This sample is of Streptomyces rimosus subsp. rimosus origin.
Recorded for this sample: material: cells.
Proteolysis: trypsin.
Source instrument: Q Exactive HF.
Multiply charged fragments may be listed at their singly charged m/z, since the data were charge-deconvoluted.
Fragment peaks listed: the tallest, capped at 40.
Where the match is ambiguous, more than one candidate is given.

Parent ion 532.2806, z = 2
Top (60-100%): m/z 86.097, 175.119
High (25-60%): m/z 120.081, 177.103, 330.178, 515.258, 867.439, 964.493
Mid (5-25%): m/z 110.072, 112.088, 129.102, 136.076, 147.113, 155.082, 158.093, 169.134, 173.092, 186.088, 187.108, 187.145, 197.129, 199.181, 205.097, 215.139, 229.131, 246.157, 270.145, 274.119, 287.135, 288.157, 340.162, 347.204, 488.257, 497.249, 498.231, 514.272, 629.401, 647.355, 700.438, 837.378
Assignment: VPGYAGLGMAK
P(correct): 90%
Precursor mass error: -6.2 ppm
Cleavages seen: 4 of 10
Protein match: Enoyl-[acyl-carrier-protein] reductase (NADPH) FabL (fabL1, A0ABY3YTR7)
Taxon: Streptomyces rimosus
Specificity: one end was not made by the enzyme
Matched peaks: y1 = 147.113 | y7 = 647.355 | y9 = 867.439 | y10 = 964.493 | b2 = 197.129 | y1-H2O = 129.102 | a2 = 169.134 | imm L/I = 86.097 | imm Y = 136.076